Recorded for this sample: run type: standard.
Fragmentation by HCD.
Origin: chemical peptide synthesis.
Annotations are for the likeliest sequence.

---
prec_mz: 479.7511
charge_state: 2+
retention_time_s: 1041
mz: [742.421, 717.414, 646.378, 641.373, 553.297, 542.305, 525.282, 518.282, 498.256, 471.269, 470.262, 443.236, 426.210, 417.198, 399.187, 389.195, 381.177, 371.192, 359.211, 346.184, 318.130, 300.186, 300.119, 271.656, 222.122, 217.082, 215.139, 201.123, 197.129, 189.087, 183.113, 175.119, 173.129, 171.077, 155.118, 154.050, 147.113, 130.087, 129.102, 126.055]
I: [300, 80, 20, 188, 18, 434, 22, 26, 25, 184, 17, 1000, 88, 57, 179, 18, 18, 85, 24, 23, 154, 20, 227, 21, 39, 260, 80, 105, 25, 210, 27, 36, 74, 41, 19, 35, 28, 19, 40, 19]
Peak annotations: 175.12 [y1+ +R]; 346.18 [y3+ +GN]; 443.24 [y4+ +P]; 222.12 [y4++]; 542.31 [y5+ +V]; 271.66 [y5++]; 641.37 [y6+ +V]; 742.42 [y7+ +T]; 217.08 [b2+ +SE]; 318.13 [b3+ +T]; 417.20 [b4+ +V]; 426.21 [y4-NH3+]; 525.28 [y5-NH3+]; 300.12 [b3-H2O+]; 399.19 [b4-H2O+]; 498.26 [b5-H2O+]; 189.09 [a2+]; 173.13 [internal TV-CO]; 183.11 [internal TV-H2O]; 197.13 [internal VP]; 201.12 [internal TV]
Hits: {"SETVVPGNR": "confident"}
Modified residues: none | Precursor error: -0.3 ppm | Intensity explained: 82% | Bond coverage: 6 of 8 | Observed mass: 957.488 Da